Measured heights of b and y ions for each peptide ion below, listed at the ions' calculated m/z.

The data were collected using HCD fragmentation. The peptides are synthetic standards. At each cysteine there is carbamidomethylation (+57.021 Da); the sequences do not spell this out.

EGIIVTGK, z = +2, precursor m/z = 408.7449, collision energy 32
687.440;77 [y7]
670.377;39 [b7]
630.419;60 [y6]
613.356;7 [b6]
517.334;582 [y5]
413.239;6 [b4]
404.250;977 [y4]
315.713;6 [y6^2]
305.182;999 [y3]
300.155;53 [b3]
259.171;60 [y5^2]
204.134;474 [y2]
202.629;5 [y4^2]
187.071;120 [b2]
147.113;434 [y1]

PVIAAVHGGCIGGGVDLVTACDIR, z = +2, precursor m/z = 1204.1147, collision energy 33
1856.874;533 [y18]
1719.815;809 [y17]
1662.794;241 [y16]
1460.731;122 [b16]
1445.742;171 [y14]
1332.658;526 [y13]
1275.636;117 [y12]
1106.054;193 [y22^2]
1062.525;136 [y9]
978.475;98 [y19^2]
962.488;112 [b10]
947.498;559 [y8]
928.941;641 [y18^2]
735.345;287 [y6]
688.414;352 [b7]
634.298;144 [y5]
551.355;252 [b6]
452.287;758 [b5]
381.250;377 [b4]
310.213;332 [b3]
288.203;999 [y2]
197.128;366 [b2]
175.119;213 [y1]

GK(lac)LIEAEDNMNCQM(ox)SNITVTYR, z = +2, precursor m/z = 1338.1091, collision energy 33
1228.599;54 [y10]
1100.541;74 [y9]
953.505;297 [y8]
866.473;135 [y7]
813.435;46 [b7]
752.430;160 [y6]
639.346;557 [y5]
613.356;45 [b5]
538.298;300 [y4]
484.313;72 [b4]
439.230;999 [y3]
371.229;838 [b3]
338.182;259 [y2]
258.145;946 [b2]
175.119;322 [y1]

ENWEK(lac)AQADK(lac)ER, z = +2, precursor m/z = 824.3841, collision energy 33
1404.675;94 [y10]
1218.596;417 [y9]
1089.553;653 [y8]
889.437;999 [y7]
818.400;538 [y6]
759.331;27 [b5]
690.342;410 [y5]
619.305;214 [y4]
559.215;56 [b4]
545.280;26 [y8^2]
504.278;234 [y3]
430.172;108 [b3]
304.162;81 [y2]
244.093;246 [b2]
175.119;177 [y1]

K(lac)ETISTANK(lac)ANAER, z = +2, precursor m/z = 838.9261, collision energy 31
1476.729;117 [y13]
1347.686;430 [y12]
1302.654;4 [b11]
1246.639;230 [y11]
1133.555;999 [y10]
1046.522;402 [y9]
945.475;289 [y8]
874.438;275 [y7]
803.415;42 [b7]
760.395;170 [y6]
674.347;11 [y12^2]
631.330;24 [b5]
567.281;21 [y10^2]
560.279;283 [y5]
559.290;13 [b9^2]
489.242;157 [y4]
431.214;778 [b3]
375.199;56 [y3]
330.166;563 [b2]
304.162;78 [y2]
175.119;196 [y1]

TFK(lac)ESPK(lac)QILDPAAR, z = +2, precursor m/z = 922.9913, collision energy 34
1396.743;112 [y12]
1267.700;166 [y11]
1180.668;311 [y10]
883.500;71 [y8]
755.441;59 [y7]
642.357;63 [y6]
590.838;79 [y10^2]
578.282;44 [b4]
529.273;59 [y5]
449.239;142 [b3]
414.246;999 [y4]
249.123;68 [b2]
175.119;488 [y1]

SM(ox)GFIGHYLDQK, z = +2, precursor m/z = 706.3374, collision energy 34
1177.600;567 [y10]
1137.503;69 [b10]
1022.476;113 [b9]
973.510;462 [y8]
909.392;116 [b8]
860.426;999 [y7]
803.405;206 [y6]
746.329;139 [b7]
666.346;276 [y5]
589.304;113 [y10^2]
560.793;76 [y9^2]
503.282;275 [y4]
439.165;184 [b4]
390.198;286 [y3]
292.096;594 [b3]
275.171;515 [y2]
235.075;511 [b2]
147.113;566 [y1]

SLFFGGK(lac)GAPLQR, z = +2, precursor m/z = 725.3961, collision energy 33
1249.669;152 [y11]
1102.600;488 [y10]
955.532;999 [y9]
898.510;322 [y8]
841.489;129 [y7]
641.373;562 [y6]
625.338;12 [y11^2]
609.303;21 [b6]
584.352;104 [y5]
551.804;35 [y10^2]
513.314;544 [y4]
495.260;18 [b4]
478.270;17 [y9^2]
421.248;21 [y7^2]
416.262;13 [y3]
405.213;11 [b7^2]
348.192;252 [b3]
303.178;92 [y2]
201.123;432 [b2]
175.119;174 [y1]

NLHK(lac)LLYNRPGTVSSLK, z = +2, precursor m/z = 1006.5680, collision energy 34
1647.943;629 [y14]
1447.827;883 [y13]
1334.743;735 [y12]
1224.685;128 [b9]
1221.659;576 [y11]
1058.595;283 [y10]
893.005;428 [y15^2]
791.477;286 [b6]
788.451;217 [y8]
678.393;479 [b5]
565.309;761 [b4]
434.261;222 [y4]
365.193;999 [b3]
147.113;141 [y1]

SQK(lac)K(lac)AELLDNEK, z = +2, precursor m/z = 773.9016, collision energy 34
1331.705;274 [y10]
1131.589;564 [y9]
931.473;999 [y8]
929.494;26 [b7]
860.436;378 [y7]
687.367;32 [b5]
666.356;117 [y10^2]
618.309;313 [y5]
616.330;65 [b4]
505.225;462 [y4]
416.214;638 [b3]
390.198;318 [y3]
276.155;84 [y2]
216.098;354 [b2]
147.113;476 [y1]

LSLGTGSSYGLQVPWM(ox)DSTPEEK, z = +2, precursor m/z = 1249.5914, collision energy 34
1334.593;195 [y11]
1235.525;758 [y10]
805.357;127 [y7]
502.251;999 [y4]
276.155;148 [y2]
201.123;146 [b2]
147.113;203 [y1]

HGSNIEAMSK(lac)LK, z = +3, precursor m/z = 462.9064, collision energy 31
1127.515;10 [b10]
878.465;111 [y7]
840.367;9 [b8]
749.423;596 [y6]
709.326;219 [b7]
678.385;366 [y5]
638.289;257 [b6]
564.261;5 [b10^2]
547.345;500 [y4]
509.247;775 [b5]
496.278;8 [y8^2]
460.313;116 [y3]
420.687;6 [b8^2]
396.163;999 [b4]
375.215;32 [y6^2]
339.696;36 [y5^2]
319.648;65 [b6^2]
282.120;74 [b3]
274.176;15 [y4^2]
260.197;194 [y2]
255.127;26 [b5^2]
198.585;6 [b4^2]
195.088;156 [b2]
147.113;410 [y1]

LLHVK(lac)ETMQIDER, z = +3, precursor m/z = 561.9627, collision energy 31
1152.608;67 [b9]
1024.550;52 [b8]
1021.462;13 [y8]
893.509;372 [b7]
892.419;33 [y7]
792.461;256 [b6]
791.372;177 [y6]
690.863;48 [b11^2]
663.419;160 [b5]
660.331;721 [y5]
633.350;33 [b10^2]
532.273;667 [y4]
512.778;102 [b8^2]
511.235;6 [y8^2]
463.303;307 [b4]
447.258;224 [b7^2]
419.188;639 [y3]
396.734;34 [b6^2]
396.189;52 [y6^2]
364.234;230 [b3]
332.213;52 [b5^2]
330.669;64 [y5^2]
304.162;999 [y2]
266.640;33 [y4^2]
227.175;192 [b2]
175.119;489 [y1]

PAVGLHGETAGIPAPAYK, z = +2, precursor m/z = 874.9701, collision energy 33
1439.764;52 [b16]
1311.669;214 [y13]
1271.674;275 [b14]
1174.610;192 [y12]
1117.589;101 [y11]
1103.584;878 [b12]
990.500;426 [b11]
933.479;143 [b10]
887.499;63 [y9]
862.442;59 [b9]
816.461;78 [y8]
761.394;154 [b8]
656.338;151 [y13^2]
646.356;709 [y6]
632.352;44 [b7]
600.822;90 [b13^2]
575.330;134 [b6]
552.296;58 [b12^2]
549.303;56 [y5]
495.754;65 [b11^2]
478.266;999 [y4]
438.271;99 [b5]
381.213;80 [y3]
325.187;160 [b4]
310.176;397 [y2]
268.166;93 [b3]
169.097;431 [b2]
147.113;202 [y1]